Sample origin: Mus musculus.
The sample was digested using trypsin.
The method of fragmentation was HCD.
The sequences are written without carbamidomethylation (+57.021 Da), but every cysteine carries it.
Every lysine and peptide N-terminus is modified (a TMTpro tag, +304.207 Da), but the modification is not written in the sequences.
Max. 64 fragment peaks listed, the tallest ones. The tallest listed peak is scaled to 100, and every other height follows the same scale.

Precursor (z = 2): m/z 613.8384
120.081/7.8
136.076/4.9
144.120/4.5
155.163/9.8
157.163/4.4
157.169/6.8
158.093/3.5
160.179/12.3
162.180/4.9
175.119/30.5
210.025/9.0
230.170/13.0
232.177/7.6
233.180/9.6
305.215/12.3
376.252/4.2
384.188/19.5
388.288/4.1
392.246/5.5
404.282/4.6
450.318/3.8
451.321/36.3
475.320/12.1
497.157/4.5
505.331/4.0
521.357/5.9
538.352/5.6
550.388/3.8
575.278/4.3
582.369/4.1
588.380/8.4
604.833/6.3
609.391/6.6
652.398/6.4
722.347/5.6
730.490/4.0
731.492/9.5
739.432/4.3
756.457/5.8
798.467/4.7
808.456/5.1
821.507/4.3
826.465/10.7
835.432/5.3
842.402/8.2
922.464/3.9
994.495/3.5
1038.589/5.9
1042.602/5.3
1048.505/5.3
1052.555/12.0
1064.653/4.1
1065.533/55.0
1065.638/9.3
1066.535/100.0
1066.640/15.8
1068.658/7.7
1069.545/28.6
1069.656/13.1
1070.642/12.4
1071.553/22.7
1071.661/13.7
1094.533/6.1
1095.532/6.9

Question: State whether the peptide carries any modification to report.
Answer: No.

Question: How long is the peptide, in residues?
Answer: The peptide has 8 residues.

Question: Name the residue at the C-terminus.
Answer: Arginine (R).

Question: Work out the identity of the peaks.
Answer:
- y1, 175.119
- y3-NH3, 384.188
- cleaved tag, 305.215
- b7, 1052.555
- b5, 826.465
- immonium F, 120.081
- b3, 652.398
- precursor-H2O^2, 604.833
- y6, 722.347
- b1, 392.246
- y7, 835.432
- b5-H2O, 808.456
- a5, 798.467
- y5, 575.278
- b4, 739.432
- b2, 505.331
- y1-NH3, 158.093

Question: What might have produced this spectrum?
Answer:
- SLFSSPER, probability 0.99

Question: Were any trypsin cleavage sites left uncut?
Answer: Missed cleavages: none.